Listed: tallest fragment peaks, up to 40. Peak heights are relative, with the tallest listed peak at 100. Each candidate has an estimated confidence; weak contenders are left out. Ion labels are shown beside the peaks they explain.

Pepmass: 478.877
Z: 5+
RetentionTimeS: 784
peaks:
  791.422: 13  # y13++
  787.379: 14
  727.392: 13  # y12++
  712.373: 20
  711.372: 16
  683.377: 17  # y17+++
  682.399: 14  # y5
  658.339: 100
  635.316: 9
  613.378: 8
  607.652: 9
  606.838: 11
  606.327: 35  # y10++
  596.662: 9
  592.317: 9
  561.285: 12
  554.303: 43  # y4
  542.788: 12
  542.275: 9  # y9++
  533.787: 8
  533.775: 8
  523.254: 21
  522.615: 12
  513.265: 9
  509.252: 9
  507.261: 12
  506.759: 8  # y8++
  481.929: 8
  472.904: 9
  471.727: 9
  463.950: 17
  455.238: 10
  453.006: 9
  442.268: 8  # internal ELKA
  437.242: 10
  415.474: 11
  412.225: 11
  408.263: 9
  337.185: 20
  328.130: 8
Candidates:
* KTLPQKIQELKASQDKHREL (0.90)
Modifications: none | Elemental formula: C104H180N32O32 | Share of listed intensity explained: 27% | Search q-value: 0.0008 | From protein: Acylcarnitine hydrolase (Ces2c, Q91WG0) | Location: 542-561 | Observed mass: 2389.349 Da | Residues whose order the peaks leave open: K1-L3, P4-I7, E9-L10, S13-D15, H17-L20

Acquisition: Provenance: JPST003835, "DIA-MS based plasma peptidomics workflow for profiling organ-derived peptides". The sample was sourced from Mus musculus. Enzyme field: none; sample not digested. MS instrument: timsTOF HT.